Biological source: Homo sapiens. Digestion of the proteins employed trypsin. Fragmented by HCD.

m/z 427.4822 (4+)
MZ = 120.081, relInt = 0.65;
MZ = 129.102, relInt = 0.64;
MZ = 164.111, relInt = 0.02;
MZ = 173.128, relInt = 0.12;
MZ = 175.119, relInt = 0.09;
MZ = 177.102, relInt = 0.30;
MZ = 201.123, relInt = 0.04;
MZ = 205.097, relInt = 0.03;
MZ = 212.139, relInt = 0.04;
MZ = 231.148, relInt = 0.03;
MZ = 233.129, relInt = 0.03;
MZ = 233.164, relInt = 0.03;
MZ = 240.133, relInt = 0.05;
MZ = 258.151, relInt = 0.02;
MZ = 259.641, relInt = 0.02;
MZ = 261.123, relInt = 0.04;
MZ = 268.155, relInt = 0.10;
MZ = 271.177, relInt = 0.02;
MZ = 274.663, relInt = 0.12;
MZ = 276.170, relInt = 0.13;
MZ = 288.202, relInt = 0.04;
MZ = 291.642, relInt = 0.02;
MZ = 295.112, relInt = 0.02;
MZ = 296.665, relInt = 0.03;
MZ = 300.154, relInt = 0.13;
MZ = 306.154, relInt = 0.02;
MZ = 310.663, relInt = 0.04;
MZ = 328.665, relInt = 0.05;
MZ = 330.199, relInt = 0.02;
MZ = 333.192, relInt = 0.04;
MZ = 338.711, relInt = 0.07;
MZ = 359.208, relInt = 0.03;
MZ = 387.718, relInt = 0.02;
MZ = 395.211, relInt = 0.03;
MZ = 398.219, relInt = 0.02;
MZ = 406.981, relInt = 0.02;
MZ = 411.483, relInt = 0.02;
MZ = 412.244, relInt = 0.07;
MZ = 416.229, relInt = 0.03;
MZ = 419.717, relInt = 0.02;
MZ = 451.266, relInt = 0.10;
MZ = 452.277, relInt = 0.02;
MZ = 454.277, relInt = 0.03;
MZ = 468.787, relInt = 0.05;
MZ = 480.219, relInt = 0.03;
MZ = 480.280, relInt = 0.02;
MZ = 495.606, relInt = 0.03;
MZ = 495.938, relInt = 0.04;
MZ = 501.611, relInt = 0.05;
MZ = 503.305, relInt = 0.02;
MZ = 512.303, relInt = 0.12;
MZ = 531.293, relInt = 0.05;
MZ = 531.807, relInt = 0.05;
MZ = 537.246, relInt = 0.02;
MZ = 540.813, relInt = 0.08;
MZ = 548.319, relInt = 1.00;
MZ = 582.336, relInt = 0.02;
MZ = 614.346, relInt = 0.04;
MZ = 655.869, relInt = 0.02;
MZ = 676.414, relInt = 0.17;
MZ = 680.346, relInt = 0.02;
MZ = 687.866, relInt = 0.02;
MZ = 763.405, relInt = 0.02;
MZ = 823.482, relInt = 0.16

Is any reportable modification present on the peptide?
Yes, it has oxidation on M4.

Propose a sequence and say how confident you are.
GFKM(ox)FGSLFKPYIR (prob. 99%)

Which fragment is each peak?
F immonium = 120.081; int. SL-28 = 173.128; y1 = 175.119; a2 = 177.102; int. SL = 201.123; b2 = 205.097; int. PY-28 = 233.129; int. PY = 261.123; y2-17 = 271.177; y4^2+ = 274.663; int. FK = 276.170; y2 = 288.202; int. M(ox)F = 295.112; y5-17^2+ = 330.199; b3 = 333.192; y5^2+ = 338.711; precursor-64^4+ = 411.483; y6^2+ = 412.244; b4-64 = 416.229; y3 = 451.266; y7^2+ = 468.787; y12^3+ = 501.611; y8^2+ = 512.303; y4-17 = 531.293; y9-18^2+ = 531.807; y9^2+ = 540.813; y4 = 548.319; y10^2+ = 614.346; y11-64^2+ = 655.869; y5 = 676.414; y11^2+ = 687.866; y6 = 823.482

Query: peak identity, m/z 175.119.
The signal at m/z 175.119 is annotated y1: the last residue (R), charge 1+.

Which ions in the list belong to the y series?
y1, y2, y3, y4, y5, y6, y7, y8, y9, y10, y11 and y12.

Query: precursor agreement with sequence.
Theoretical m/z = 427.4826, thus error = -1.0 ppm.

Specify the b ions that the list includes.
b2 and b3.